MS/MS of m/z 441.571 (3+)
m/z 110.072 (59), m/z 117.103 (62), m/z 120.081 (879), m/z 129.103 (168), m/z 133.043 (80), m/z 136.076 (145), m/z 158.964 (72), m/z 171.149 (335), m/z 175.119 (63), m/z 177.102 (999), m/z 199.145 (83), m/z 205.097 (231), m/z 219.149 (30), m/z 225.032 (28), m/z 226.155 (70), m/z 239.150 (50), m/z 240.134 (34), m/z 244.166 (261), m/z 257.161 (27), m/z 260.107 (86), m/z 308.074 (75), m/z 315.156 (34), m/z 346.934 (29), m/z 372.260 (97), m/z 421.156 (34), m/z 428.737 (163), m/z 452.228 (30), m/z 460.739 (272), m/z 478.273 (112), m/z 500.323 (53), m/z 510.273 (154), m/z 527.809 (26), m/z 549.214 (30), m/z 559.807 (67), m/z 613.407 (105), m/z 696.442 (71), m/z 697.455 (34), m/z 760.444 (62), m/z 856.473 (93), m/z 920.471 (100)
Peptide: GFVVC(+57.02)M(+15.99)IQKPK (confidence 99%)
Molecular formula: C59H99N15O15S2; Share of listed intensity explained: 88%; Cleavages seen: 8 of 10; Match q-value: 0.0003; Measured neutral mass: 1321.691 Da; Stretches of unproven order: G1-F2, P10-K11
Annotation:
m/z 110.072 (59) [none], m/z 117.103 (62) [none], m/z 120.081 (879) [Imm-F], m/z 129.103 (168) [y1-H2O], m/z 133.043 (80) [Imm-C(cam)], m/z 136.076 (145) [none], m/z 158.964 (72) [none], m/z 171.149 (335) [int(VV-CO)], m/z 175.119 (63) [none], m/z 177.102 (999) [a2], m/z 199.145 (83) [int(VV)], m/z 205.097 (231) [b2], m/z 219.149 (30) [none], m/z 225.032 (28) [none], m/z 226.155 (70) [y2-H2O], m/z 239.150 (50) [none], m/z 240.134 (34) [none], m/z 244.166 (261) [y2], m/z 257.161 (27) [int(QK)], m/z 260.107 (86) [int(VC(+57.02))], m/z 308.074 (75) [int(C(+57.02)M(+15.99))], m/z 315.156 (34) [none], m/z 346.934 (29) [none], m/z 372.260 (97) [y3], m/z 421.156 (34) [int(C(+57.02)M(+15.99)I)], m/z 428.737 (163) [y7-CH4SO^2+], m/z 452.228 (30) [y7-NH3^2+], m/z 460.739 (272) [y7^2+], m/z 478.273 (112) [y8-CH4SO^2+], m/z 500.323 (53) [y4], m/z 510.273 (154) [y8^2+], m/z 527.809 (26) [y9-CH4SO^2+], m/z 549.214 (30) [int(C(+57.02)M(+15.99)IQ)], m/z 559.807 (67) [y9^2+], m/z 613.407 (105) [y5], m/z 696.442 (71) [y6-CH4SO], m/z 697.455 (34) [none], m/z 760.444 (62) [y6], m/z 856.473 (93) [y7-CH4SO], m/z 920.471 (100) [y7]

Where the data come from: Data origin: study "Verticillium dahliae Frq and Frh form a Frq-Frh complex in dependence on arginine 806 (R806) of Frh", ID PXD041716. Species of origin: Verticillium dahliae JR2. The sample: strain: JR2; material: mycelium; medium: simulated xylem medium (liquid); time: 2 days. Protein digestion was performed with trypsin. MS2 spectra: HCD, acquired on Q Exactive HF.